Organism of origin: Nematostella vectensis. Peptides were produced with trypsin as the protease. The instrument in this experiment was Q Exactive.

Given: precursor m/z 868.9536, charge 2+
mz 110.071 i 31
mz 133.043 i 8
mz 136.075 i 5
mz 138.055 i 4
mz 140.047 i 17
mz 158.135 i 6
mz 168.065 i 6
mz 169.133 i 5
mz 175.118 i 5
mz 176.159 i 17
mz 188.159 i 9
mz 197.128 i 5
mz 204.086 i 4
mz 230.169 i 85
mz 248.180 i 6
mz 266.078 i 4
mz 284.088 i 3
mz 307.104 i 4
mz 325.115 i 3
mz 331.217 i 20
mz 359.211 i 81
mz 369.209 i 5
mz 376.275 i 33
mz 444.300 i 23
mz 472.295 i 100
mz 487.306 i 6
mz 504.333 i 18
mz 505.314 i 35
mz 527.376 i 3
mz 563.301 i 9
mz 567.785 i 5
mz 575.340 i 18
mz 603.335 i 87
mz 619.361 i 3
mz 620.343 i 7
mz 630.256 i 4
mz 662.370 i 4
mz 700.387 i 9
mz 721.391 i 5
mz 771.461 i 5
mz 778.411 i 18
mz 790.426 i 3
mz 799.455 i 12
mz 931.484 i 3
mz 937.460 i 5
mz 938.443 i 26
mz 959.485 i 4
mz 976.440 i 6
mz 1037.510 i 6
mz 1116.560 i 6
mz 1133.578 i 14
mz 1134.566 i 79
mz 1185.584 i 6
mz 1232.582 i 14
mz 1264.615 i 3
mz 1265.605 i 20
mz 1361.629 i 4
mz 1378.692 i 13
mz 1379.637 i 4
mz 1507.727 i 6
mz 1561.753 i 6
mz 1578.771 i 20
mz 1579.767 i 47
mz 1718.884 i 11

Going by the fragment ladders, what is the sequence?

Precursor m/z 868.9536, charge 2+, neutral mass 1735.893 Da.

y-ion series, C-terminus onward, starting at 19.018 (water plus a proton):
y1 376.275: +357.257 = K(+229.16)
y2 505.314: +129.039 = a mass that would fit E
y3 620.343: +115.029 = D
y4 721.391: +101.048 = T
y5 778.411: +57.020 = G
y6 938.443: +160.032 = C(+57.02)
y7 1037.510: +99.067 = V
y8 1134.566: +97.056 = P
y9 1265.605: +131.039 = M
y10 1378.692: +113.087 = L/I
Gap between the last y ion and the whole peptide (MH+): 358.21 = E with the terminal +229.16

b ladder as read from the N-terminus, with a proton (1.007) as the base:
b1 359.211: +358.204 = E with the terminal +229.16
b2 472.295: +113.084 = L/I
b3 603.335: +131.040 = M
b4 700.387: +97.052 = P
b5 799.455: +99.068 = V
b6 959.485: +160.030 = C(+57.02)
b 1232.582: +273.097 = a mass that would fit C(+57.02) + L/I, or S + W
b 1361.629: +129.047 = a mass that would fit E
Subtract the last b ion from the whole peptide (MH+, less water): 357.26 = K(+229.16)

Combined: [+229.1629]-ELMPVC[+57.0215]GTD<gap 129.047>K[+229.1629]. These steps give only the mass of each gap. L is written for L/I.

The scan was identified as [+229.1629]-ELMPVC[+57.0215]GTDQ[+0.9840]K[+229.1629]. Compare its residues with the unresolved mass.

129.047: Q[+0.9840], 129.043 by calculation
Whole peptide: calculated 1735.889 Da, measured 1735.893.

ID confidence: very high, 99%
Matched peaks: y1 at 376.275; y2 at 505.314; y3 at 620.343; y4 at 721.391; y5 at 778.411; y6 at 938.443; y7 at 1037.510; y8 at 1134.566; y8 2+ at 567.785; y9 at 1265.605; y10 at 1378.692; b1 at 359.211; b2 at 472.295; b3 at 603.335; b4 at 700.387; b5 at 799.455; b6 at 959.485; b9 at 1232.582; b10 at 1361.629; y2-H2O at 487.306; y8-H2O at 1116.560; a1 at 331.217; a2 at 444.300; a3 at 575.340; a5 at 771.461; internal PV-CO at 169.133; internal PV at 197.128; internal PVC[+57.0215]GTD at 630.256; imm C(cam) at 133.043; whole tag at 230.169